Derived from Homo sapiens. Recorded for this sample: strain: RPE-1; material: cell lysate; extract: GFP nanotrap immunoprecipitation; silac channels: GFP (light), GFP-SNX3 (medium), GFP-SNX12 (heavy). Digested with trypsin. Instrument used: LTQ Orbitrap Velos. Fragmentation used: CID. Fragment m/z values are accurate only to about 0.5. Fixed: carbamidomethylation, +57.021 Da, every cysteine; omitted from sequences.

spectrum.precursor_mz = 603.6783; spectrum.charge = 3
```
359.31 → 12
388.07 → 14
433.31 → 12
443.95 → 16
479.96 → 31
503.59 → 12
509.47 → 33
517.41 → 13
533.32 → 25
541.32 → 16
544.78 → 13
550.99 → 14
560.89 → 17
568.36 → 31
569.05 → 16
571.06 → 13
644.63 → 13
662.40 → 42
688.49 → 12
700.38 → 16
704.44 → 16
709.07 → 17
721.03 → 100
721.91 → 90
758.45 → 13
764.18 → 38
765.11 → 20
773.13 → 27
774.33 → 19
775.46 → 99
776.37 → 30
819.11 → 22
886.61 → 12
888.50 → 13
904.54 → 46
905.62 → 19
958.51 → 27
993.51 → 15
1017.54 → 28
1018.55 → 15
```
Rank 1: QK[Label:13C(6)15N(2)]QQEAALELEELK[Label:13C(6)15N(2)]K[Label:13C(6)15N(2)] (0.99)
Molecular formula: C59[13C]18H133N15[15N]6O27
Precursor error: +1.4 ppm
Explained intensity: 41%
Bonds covered: 8 of 14
Protein match: Caldesmon (CALD1, Q05682)
Protein positions: 556-570
Organism: Homo sapiens
Labelled peaks:
m/z 509.47: y(8)++
m/z 533.32: y(4)
m/z 544.78: y(9)++
m/z 662.40: y(5)
m/z 709.07: y(12)++
m/z 758.45: y(6)-NH3
m/z 773.13: y(13)++
m/z 775.46: y(6)
m/z 776.37: y(6) 13C
m/z 819.11: b(14)-H2O++
m/z 904.54: y(7)
m/z 905.62: y(7) 13C
m/z 1017.54: y(8)
m/z 1018.55: y(8) 13C